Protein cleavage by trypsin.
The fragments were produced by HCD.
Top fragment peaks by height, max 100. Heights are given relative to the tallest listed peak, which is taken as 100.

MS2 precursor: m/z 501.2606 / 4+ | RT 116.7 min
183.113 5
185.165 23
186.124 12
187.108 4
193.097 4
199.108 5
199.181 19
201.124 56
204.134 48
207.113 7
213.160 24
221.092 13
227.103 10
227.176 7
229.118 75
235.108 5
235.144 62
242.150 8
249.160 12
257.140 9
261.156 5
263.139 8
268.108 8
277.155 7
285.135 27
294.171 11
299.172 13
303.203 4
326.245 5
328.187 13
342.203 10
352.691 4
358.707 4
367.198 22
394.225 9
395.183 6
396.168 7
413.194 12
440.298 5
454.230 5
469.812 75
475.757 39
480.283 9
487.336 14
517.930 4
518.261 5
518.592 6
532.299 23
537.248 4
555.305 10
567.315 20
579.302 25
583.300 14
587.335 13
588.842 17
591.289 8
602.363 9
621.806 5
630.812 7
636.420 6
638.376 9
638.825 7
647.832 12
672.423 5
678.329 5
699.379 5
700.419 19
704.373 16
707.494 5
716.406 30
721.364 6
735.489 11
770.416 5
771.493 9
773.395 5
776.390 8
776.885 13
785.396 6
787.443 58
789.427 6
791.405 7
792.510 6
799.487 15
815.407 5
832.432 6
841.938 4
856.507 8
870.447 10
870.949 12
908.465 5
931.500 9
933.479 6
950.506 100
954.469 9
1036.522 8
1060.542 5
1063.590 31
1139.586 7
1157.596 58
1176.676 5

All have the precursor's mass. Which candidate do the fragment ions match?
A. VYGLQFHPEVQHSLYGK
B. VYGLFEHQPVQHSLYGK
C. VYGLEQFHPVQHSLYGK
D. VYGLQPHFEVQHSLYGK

A - VYGLQFHPEVQHSLYGK.

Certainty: 0.99
Ion assignments: a2 = 235.14 | y10 = 1157.60 | y2 = 204.13 | y10^2 = 579.30 | y3 = 367.20 | y5 = 567.32 | y6 = 704.37 | y13-NH3^2 = 776.89 | int(GLQ) = 299.17 | y2-H2O = 186.12 | y15^2+i = 870.95 | y11^2 = 647.83 | int(QFH) = 413.19 | y15^2 = 870.45 | y4 = 480.28 | y8 = 931.50 | int(PEVQH) = 591.29 | b2 = 263.14 | y13-H2O^2 = 776.39 | y11-H2O^2 = 638.83 | y10-H2O = 1139.59 | y13^2 = 785.40 | y7 = 832.43 | y12^2 = 721.36 | y9 = 1060.54 | y7-NH3 = 815.41 | int(PEVQ) = 454.23 | y6^2 = 352.69 | y14^2 = 841.94 | y2-NH3 = 187.11
Another precursor seems to contribute: RGLLM[Oxidation]LVGK, charge 2, m/z 501.81; its peaks: y3 = 303.20 | b4 = 440.30 | b5 = 587.34 | b6 = 700.42 | b7 = 799.49 | b8 = 856.51